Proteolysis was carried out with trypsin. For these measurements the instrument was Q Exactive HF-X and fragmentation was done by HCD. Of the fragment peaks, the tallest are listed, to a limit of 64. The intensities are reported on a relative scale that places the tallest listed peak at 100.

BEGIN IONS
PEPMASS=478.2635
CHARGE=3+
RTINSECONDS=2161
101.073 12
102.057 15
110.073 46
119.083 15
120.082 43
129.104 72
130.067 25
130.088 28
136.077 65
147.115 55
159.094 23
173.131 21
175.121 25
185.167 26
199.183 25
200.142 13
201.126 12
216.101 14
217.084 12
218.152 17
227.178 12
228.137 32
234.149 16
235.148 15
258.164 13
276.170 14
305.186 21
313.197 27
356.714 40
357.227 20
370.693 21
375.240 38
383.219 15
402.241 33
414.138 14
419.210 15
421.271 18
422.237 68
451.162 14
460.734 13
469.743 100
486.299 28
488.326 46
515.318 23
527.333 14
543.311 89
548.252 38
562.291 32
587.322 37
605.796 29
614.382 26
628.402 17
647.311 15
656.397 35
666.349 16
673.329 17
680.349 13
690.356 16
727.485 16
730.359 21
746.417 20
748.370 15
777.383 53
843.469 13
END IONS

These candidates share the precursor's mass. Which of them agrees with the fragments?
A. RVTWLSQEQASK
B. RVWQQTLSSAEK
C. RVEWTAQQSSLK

A fits best. The number of matched b and y ions is 8 for A, 1 for B and 1 for C.

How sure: 99%
Labelled peaks:
imm Q: 101.073
imm E: 102.057
b2-NH3++: 120.082
y1-H2O: 129.104
y1-NH3: 130.088
y1: 147.115
imm W: 159.094
y2: 234.149
y3: 305.186
b3: 357.227
a4: 515.318
b4: 543.311
y5: 562.291
a5: 628.402
b5: 656.397
y6-NH3: 673.329
y6: 690.356
y7: 777.383